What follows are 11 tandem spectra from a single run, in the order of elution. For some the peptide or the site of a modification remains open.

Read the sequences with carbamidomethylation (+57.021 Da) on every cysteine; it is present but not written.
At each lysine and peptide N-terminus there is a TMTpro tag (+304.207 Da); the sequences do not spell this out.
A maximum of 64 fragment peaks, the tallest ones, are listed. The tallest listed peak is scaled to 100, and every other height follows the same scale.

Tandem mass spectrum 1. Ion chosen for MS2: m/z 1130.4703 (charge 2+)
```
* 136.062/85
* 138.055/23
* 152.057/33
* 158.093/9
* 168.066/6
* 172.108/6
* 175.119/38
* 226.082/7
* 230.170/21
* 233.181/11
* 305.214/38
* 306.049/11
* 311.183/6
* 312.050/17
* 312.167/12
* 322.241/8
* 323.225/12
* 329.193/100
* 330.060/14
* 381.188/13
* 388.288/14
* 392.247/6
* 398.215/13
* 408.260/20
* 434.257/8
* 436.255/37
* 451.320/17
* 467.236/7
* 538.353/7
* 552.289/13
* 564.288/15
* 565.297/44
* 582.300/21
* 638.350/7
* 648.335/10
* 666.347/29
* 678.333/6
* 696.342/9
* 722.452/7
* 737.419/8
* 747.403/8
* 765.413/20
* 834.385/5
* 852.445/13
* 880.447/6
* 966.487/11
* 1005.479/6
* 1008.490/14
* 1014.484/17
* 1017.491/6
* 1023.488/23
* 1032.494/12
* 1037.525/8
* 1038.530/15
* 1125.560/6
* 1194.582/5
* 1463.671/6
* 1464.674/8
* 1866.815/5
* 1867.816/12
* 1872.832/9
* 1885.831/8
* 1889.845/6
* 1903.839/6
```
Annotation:
175.12  y1
329.19  y3
436.26  b1
565.30  b2
666.35  b3
765.41  b4
852.45  b5
966.49  b6
1037.53  b7
158.09  y1-NH3
311.18  y3-H2O
312.17  y3-NH3
398.22  y4-H3PO4
582.30  y6-H3PO4
696.34  y7-H3PO4
648.34  b3-H2O
747.40  b4-H2O
408.26  a1
638.35  a3
737.42  a4
305.21  tag ion
1038.53  b7 M+1
Assignment: METVSNAS(+79.97)SSSNPSS(+79.97)PGR as its M+1 isotope (30%) or METVSNASS(+79.97)SSNPSS(+79.97)PGR as its M+1 isotope (25%) or METVSNASSSS(+79.97)NPSS(+79.97)PGR as its M+1 isotope (20%) or METVSNASSS(+79.97)SNPSS(+79.97)PGR as its M+1 isotope (20%)
Protein's organism: Mus musculus | Measured neutral mass: 2258.926 Da (M+1 peak)

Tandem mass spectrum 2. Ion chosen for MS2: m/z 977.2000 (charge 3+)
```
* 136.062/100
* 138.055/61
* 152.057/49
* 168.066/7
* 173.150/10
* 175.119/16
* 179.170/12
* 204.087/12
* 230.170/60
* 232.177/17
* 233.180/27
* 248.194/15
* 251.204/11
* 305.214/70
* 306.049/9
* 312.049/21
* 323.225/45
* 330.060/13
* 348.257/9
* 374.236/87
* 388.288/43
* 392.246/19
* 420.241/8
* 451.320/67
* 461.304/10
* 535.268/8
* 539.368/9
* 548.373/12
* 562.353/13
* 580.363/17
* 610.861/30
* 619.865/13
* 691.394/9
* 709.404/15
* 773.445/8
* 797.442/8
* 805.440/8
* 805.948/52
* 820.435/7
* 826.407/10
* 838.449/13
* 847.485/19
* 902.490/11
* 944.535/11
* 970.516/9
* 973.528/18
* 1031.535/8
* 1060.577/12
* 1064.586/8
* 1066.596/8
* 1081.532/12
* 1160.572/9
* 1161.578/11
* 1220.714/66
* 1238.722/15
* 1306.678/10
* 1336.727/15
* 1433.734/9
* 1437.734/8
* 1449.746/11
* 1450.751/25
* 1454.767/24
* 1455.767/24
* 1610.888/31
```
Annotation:
451.32  y1
580.36  y2
709.40  y3
838.45  y4
1081.53  y6
1610.89  y8
805.95  y8++
562.35  y2-H2O
691.39  y3-H2O
820.44  y4-H2O
797.44  y8-NH3++
1220.71  b6-H3PO4
610.86  b6-H3PO4++
773.45  int. PKNE
805.44  int. KNEE
847.49  int. PTKTD
902.49  int. PKNEE
944.54  int. PTKTDP
1031.54  int. PKNEEE
305.21  tag ion
Assignment: S(+79.97)PTKTDPKNEEEEK as its M+1 isotope (55%) or SPT(+79.97)KTDPKNEEEEK as its M+1 isotope (25%) or SPTKT(+79.97)DPKNEEEEK as its M+1 isotope (10%)
Measured neutral mass: 2928.578 Da (M+1 peak)

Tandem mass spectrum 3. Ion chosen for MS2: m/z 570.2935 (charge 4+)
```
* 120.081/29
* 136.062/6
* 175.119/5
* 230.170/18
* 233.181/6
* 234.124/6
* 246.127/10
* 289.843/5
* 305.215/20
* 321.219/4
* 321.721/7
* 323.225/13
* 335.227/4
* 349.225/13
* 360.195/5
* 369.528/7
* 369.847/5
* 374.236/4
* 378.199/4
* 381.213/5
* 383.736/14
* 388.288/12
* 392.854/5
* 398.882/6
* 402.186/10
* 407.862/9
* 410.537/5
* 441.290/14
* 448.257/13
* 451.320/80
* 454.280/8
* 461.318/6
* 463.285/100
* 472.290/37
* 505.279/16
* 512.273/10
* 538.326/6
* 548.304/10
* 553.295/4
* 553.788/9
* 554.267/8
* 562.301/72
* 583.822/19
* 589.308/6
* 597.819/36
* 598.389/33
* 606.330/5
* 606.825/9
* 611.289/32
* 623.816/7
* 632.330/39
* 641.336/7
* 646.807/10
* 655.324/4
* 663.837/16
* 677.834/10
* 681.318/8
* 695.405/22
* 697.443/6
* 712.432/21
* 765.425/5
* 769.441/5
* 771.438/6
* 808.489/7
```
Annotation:
451.32  y1
598.39  y2
712.43  y3
461.32  b1
697.44  b3
349.23  b3++
554.27  b6++
369.85  b6+++
611.29  b7++
407.86  b7+++
646.81  b8++
695.41  y3-NH3
808.49  y4-NH3
383.74  b4-H3PO4++
448.26  b5-H3PO4++
505.28  b6-H3PO4++
562.30  b7-H3PO4++
597.82  b8-H3PO4++
677.83  b9-H3PO4++
120.08  immonium F
305.22  tag ion
Assignment: RVHS(+79.97)ENNACINFK as its M+1 isotope (99%)
Modifications: phosphorylation on S4 | Share of listed intensity explained: 49% | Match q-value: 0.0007 | Protein's organism: Mus musculus | Measured neutral mass: 2277.145 Da (M+1 peak)

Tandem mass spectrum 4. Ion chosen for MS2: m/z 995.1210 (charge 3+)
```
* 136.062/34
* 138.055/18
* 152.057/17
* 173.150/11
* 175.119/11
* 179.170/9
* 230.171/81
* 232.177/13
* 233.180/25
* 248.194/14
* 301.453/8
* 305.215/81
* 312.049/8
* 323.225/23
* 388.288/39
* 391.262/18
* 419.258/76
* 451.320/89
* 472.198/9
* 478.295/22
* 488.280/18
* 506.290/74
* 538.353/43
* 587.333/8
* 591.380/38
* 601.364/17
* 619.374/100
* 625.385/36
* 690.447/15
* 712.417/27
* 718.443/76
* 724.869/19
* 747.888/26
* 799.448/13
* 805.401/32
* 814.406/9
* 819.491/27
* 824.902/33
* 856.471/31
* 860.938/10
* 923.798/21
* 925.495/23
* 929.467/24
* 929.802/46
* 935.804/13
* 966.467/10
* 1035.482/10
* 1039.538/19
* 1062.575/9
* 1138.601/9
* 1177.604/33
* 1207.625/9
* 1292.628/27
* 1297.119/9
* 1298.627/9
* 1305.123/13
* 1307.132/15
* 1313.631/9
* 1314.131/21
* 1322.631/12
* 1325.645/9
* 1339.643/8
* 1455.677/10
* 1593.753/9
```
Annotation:
451.32  y1
538.35  y2
625.39  y3
712.42  y4
799.45  y5
856.47  y6
419.26  b1
506.29  b2
619.37  b3
718.44  b4
819.49  b5
1062.58  b8
1177.60  b9
1292.63  b10
724.87  b11++
925.50  y7-H3PO4
1039.54  y8-H3PO4
1138.60  y9-H3PO4
488.28  b2-H2O
601.36  b3-H2O
824.90  b13-H3PO4++
391.26  a1
478.30  a2
591.38  a3
690.45  a4
305.22  tag ion
Assignment: NSLVTGGEDDRMS(+79.97)VNS(+79.97)GSSSSK as its M+1 isotope (99%)
Modifications: phosphorylation on S13 and phosphorylation on S16 | Share of listed intensity explained: 59% | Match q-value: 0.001 | Protein's organism: Mus musculus | Measured neutral mass: 2982.341 Da (M+1 peak)

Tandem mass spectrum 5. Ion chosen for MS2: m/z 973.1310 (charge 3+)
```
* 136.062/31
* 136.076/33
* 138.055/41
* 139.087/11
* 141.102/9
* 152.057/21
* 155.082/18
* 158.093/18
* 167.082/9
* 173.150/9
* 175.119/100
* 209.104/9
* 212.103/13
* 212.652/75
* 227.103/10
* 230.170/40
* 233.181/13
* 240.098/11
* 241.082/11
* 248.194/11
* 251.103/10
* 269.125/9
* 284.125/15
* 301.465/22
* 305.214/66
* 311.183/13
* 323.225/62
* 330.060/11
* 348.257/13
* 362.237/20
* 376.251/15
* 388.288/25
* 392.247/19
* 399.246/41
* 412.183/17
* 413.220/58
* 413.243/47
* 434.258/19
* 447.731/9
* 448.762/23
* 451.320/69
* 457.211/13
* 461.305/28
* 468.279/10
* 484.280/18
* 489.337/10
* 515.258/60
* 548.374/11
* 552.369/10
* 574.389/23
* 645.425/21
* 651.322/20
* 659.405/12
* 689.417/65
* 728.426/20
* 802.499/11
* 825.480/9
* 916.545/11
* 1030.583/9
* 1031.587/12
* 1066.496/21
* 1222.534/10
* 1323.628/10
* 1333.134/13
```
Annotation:
175.12  y1
515.26  y4
413.22  y7++
362.24  b1
461.31  b2
574.39  b3
689.42  b4
802.50  b5
916.55  b6
1030.58  b7
158.09  y1-NH3
447.73  y8-H3PO4++
269.13  int. NPG
284.13  int. PGE
311.18  int. PGR
412.18  int. PGEQ
651.32  int. PGRPQD
305.21  tag ion
1031.59  b7 M+1
Assignment: GVLDLNNPGEQPEEES(+79.97)PGRPQDR (99%)
Modifications: phosphorylation on S16 | Share of listed intensity explained: 38% | Protein's organism: Mus musculus | Measured neutral mass: 2916.371 Da

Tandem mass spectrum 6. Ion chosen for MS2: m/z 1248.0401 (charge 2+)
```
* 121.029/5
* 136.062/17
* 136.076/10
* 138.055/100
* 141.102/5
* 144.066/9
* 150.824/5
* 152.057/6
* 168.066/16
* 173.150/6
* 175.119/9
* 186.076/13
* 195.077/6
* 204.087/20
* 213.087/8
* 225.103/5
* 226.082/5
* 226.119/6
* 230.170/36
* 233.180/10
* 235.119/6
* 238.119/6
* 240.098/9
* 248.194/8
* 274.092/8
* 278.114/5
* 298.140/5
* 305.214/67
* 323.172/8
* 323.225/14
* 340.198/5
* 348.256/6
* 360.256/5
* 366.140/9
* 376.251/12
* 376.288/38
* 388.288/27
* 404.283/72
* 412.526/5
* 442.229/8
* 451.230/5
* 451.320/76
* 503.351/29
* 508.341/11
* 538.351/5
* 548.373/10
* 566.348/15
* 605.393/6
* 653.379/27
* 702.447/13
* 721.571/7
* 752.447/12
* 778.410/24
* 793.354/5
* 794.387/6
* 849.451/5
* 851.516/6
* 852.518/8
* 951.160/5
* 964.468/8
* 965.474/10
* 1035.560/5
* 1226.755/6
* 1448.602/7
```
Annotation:
451.32  y1
566.35  y2
653.38  y3
752.45  y4
851.52  y5
404.28  b1
503.35  b2
778.41  b4
849.45  b5
964.47  b6
1035.56  y7-H3PO4
376.29  a1
305.21  tag ion
852.52  y5 M+1
965.47  b6 M+1
Assignment: VVCDADDS(+79.97)DS(+79.97)DVVSDK as its M+1 isotope (99%)
Modifications: phosphorylation on S8 and phosphorylation on S10 | Share of listed intensity explained: 43% | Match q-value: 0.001 | Protein's organism: Mus musculus | Measured neutral mass: 2494.066 Da (M+1 peak)

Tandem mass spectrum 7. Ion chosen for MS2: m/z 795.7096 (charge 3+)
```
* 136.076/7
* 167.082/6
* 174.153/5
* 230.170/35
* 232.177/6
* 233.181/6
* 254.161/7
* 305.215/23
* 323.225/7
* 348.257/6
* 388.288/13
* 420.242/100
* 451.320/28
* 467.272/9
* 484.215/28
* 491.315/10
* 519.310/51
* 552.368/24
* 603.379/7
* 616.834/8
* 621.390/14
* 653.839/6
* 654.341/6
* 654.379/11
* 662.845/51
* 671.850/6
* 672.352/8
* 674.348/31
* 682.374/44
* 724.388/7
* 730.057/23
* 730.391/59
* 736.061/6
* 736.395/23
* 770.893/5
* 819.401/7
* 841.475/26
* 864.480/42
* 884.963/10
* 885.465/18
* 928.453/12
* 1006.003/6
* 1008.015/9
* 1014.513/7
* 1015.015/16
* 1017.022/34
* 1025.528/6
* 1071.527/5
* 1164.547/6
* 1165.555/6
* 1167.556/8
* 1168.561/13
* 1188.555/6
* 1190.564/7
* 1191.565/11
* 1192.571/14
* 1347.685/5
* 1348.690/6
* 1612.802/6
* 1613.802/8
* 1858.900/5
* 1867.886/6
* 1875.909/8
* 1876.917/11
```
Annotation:
451.32  y1
552.37  y2
420.24  b1
519.31  b2
682.37  b3
621.39  y3-H3PO4
841.48  y5-H3PO4
1071.53  y7-H3PO4
662.85  y9-H3PO4++
864.48  b5-H3PO4
616.83  b8-H3PO4++
1347.69  b9-H3PO4
674.35  b9-H3PO4++
491.32  a2
654.38  a3
254.16  int. PR
484.22  int. PRDD
136.08  immonium Y
305.22  tag ion
1348.69  b9-H3PO4 M+1
Assignment: DVYLS(+79.97)PRDDGYS(+79.97)TK as its M+1 isotope (40%) or something else (60%)
Measured neutral mass: 2384.107 Da (M+1 peak)

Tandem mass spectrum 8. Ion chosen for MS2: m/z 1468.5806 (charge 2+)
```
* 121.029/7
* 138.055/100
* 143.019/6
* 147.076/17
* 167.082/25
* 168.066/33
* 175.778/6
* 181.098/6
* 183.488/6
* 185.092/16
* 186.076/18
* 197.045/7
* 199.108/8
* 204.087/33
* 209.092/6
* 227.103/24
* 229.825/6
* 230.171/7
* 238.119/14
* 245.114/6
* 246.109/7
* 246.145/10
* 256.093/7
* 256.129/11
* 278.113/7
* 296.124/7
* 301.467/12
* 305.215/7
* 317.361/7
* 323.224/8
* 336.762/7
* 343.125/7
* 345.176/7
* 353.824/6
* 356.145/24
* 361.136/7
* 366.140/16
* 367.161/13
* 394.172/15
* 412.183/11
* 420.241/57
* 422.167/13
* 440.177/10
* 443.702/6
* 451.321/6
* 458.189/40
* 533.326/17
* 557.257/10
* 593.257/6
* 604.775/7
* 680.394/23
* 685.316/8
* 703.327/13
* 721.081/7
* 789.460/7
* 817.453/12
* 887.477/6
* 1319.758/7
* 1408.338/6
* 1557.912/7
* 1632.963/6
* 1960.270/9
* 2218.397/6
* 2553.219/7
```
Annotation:
147.08  y1
246.15  y2
703.33  y7
420.24  b1
533.33  b2
680.39  b3
817.45  b4
685.32  y7-H2O
789.46  a4
305.22  tag ion
Assignment: DIFHCDDDSDEGS(+79.97)PEEPSASDVQ as its M+1 isotope (80%) or DIFHCDDDS(+79.97)DEGSPEEPSASDVQ as its M+1 isotope (10%)
Protein's organism: Mus musculus | Measured neutral mass: 2935.147 Da (M+1 peak)

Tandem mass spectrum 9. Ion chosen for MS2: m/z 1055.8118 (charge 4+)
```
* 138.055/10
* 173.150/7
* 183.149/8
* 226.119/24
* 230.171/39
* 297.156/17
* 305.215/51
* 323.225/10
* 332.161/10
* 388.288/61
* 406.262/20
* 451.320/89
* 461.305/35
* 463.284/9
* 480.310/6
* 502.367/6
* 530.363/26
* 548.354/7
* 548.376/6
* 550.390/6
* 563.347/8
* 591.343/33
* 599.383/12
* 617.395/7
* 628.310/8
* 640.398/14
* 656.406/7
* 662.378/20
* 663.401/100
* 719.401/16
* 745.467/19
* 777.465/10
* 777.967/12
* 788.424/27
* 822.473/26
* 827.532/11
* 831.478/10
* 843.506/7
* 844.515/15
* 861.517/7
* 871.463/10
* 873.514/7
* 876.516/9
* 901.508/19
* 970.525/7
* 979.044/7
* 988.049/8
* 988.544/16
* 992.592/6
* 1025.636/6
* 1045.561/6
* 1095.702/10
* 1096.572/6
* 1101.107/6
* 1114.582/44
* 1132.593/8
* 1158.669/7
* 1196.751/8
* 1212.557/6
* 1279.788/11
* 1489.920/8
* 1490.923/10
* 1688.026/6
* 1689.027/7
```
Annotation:
451.32  y1
663.40  y3
1095.70  y4
548.35  y4++
1196.75  y5
777.47  y8++
876.52  y10++
406.26  b1
463.28  b2
591.34  b3
662.38  b4
719.40  b5
1279.79  y6-CH4SO
1489.92  y8-CH4SO
745.47  y8-CH4SO++
1688.03  y10-CH4SO
844.52  y10-CH4SO++
788.42  b6-H3PO4
901.51  b7-H3PO4
988.54  b8-H3PO4
1045.56  b9-H3PO4
1132.59  b10-H3PO4
1212.56  b10-H2O
831.48  b12-H3PO4++
871.46  b12-H2O++
563.35  a3
226.12  int. PQ
297.16  int. PQA
502.37  int. PK-CO
530.36  int. PK
599.38  int. SPK-H2O
617.40  int. SPK
305.22  tag ion
777.97  y8++ M+1
1490.92  y8-CH4SO M+1
1689.03  y10-CH4SO M+1
Assignment: TGQAGS(+79.97)LSGSPKPFS(+79.97)PQAPTPIM(+15.99)TKPDK as its M+2 isotope (55%) or TGQAGS(+79.97)LSGS(+79.97)PKPFSPQAPTPIM(+15.99)TKPDK as its M+2 isotope (15%) or TGQAGSLS(+79.97)GSPKPFS(+79.97)PQAPTPIM(+15.99)TKPDK as its M+2 isotope (10%) or TGQAGSLSGS(+79.97)PKPFS(+79.97)PQAPTPIM(+15.99)TKPDK as its M+2 isotope (5%)
Protein's organism: Mus musculus | Measured neutral mass: 4219.218 Da (M+2 peak)

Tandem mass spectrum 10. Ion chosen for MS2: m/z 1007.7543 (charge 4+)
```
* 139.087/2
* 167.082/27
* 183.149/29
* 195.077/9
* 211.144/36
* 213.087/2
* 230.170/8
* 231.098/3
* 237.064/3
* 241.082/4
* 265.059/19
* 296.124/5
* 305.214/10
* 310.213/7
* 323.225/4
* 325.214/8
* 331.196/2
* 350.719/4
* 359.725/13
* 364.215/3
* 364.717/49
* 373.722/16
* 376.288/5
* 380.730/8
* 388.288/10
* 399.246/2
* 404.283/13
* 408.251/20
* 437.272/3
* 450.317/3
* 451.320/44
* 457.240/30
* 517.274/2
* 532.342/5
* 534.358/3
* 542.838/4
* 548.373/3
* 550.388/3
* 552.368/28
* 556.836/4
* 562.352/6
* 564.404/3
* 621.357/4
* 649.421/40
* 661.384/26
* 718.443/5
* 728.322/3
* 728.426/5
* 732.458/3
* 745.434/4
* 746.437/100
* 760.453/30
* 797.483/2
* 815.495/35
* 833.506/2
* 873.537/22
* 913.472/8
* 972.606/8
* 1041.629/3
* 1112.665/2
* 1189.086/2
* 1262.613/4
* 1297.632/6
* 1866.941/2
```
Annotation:
451.32  y1
552.37  y2
649.42  y3
325.21  y3++
913.47  y5
457.24  y5++
404.28  b1
532.34  b2
661.38  b3
760.45  b4
873.54  b5
972.61  b6
534.36  y2-H2O
718.44  y4-H3PO4
359.73  y4-H3PO4++
815.50  y5-H3PO4
408.25  y5-H3PO4++
1041.63  b7-H3PO4
1112.67  b8-H3PO4
1866.94  b14-H3PO4
1297.63  b22-H3PO4++
376.29  a1
732.46  a4
183.15  int. LP-CO
211.14  int. LP
213.09  int. ET-H2O
231.10  int. ET
237.06  int. PS(+79.97)-CO
265.06  int. PS(+79.97)
310.21  int. PLV
305.21  tag ion
Assignment: VQEVLVS(+79.97)AEEETEHPGNSATEALPLVPS(+79.97)PTK as its M+1 isotope (95%)
Modifications: phosphorylation on S7 and phosphorylation on S28 | Share of listed intensity explained: 60% | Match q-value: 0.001 | Protein's organism: Mus musculus | Measured neutral mass: 4026.988 Da (M+1 peak)

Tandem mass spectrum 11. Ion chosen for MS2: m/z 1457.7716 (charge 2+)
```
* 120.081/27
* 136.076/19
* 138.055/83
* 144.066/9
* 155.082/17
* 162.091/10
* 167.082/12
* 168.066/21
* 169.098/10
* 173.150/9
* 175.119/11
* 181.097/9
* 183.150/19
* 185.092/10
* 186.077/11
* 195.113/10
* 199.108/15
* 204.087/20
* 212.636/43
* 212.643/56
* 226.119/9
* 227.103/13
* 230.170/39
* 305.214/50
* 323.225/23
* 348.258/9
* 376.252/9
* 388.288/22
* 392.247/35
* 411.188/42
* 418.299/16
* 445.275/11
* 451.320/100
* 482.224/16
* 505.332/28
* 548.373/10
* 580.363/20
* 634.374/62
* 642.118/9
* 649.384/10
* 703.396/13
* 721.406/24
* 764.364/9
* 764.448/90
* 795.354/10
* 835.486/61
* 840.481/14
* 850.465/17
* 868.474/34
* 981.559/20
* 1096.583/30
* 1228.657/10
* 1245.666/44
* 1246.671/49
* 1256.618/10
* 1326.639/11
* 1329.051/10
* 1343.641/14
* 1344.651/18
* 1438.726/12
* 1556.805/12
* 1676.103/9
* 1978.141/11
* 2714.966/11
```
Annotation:
451.32  y1
580.36  y2
764.45  y4
835.49  y5
1245.67  y9
392.25  b1
505.33  b2
634.37  b3
721.41  b4
868.47  b5
981.56  b6
1096.58  b7
1256.62  b8
1343.64  b9
649.38  y3-H2O
703.40  b4-H2O
850.47  b5-H2O
1438.73  b10-H2O
840.48  a5
167.08  int. PS-H2O
169.10  int. AP
181.10  int. PT-H2O
185.09  int. PS
195.11  int. PP
199.11  int. PT
411.19  int. PPTD
482.22  int. PPTDA
120.08  immonium F
305.21  tag ion
1246.67  y9 M+1
1344.65  b9 M+1
Assignment: SLESFLDCSLVLPPTDAPSEK as its M+1 isotope (99%)
Modifications: only the fixed ones | Share of listed intensity explained: 61% | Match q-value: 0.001 | Protein's organism: Mus musculus | Measured neutral mass: 2913.529 Da (M+1 peak)

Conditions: Derived from Mus musculus. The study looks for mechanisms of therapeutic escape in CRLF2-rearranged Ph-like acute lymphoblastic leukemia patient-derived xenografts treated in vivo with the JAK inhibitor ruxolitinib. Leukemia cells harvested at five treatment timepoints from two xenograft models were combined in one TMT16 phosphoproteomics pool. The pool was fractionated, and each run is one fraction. Experimental condition: run type: fraction series; material: leukemia cells from xenograft; health: CRLF2-rearranged Ph-like B-cell acute lymphoblastic leukemia; treatment: ruxolitinib in vivo; extract: TiO2 phosphopeptide enrichment; mixed channels: ruxolitinib 0, 3, 7, 28, 56 days in two xenograft models; fraction: 12. The digesting enzyme was trypsin. These are HCD spectra acquired on Q Exactive HF.